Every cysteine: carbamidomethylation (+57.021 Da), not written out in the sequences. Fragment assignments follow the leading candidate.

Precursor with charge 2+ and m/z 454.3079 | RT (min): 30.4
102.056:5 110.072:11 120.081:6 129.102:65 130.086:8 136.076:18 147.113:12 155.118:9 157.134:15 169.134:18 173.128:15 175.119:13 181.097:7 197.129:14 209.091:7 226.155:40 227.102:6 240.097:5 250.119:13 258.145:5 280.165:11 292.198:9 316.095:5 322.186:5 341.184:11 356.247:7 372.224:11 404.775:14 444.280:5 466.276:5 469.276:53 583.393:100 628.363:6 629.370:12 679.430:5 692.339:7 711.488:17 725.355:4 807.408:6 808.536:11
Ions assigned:
m/z 175.119: y1+
m/z 583.393: y5+
m/z 292.198: y5++
m/z 711.488: y6+
m/z 356.247: y6++
m/z 808.536: y7+
m/z 404.775: y7++
m/z 197.129: b2+
m/z 169.134: a2+
Likeliest peptide: VPKPVLVR
Probability: 99%
Runners-up: none found
Molecular formula: C43H78N12O9; Calculated mass: 906.6015 Da; Precursor error: -0.2 ppm; Matched intensity: 34%; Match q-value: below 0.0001; From protein: Endosome/lysosome-associated apoptosis and autophagy regulator 1 (ELAPOR1, Q6UXG2); Position in protein: 255-262; Species: Homo sapiens; Order taken from the database: P4-V7

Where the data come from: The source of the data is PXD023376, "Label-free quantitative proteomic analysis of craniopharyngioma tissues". Organism(s): Homo sapiens. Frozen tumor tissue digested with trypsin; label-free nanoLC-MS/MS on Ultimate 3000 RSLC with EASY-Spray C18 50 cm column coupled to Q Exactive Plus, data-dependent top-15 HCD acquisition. Sample details: material: tumor tissue; clinical group: adamantinomatous craniopharyngioma. Digested with trypsin. Instrument: Q Exactive Plus (fragmentation by HCD).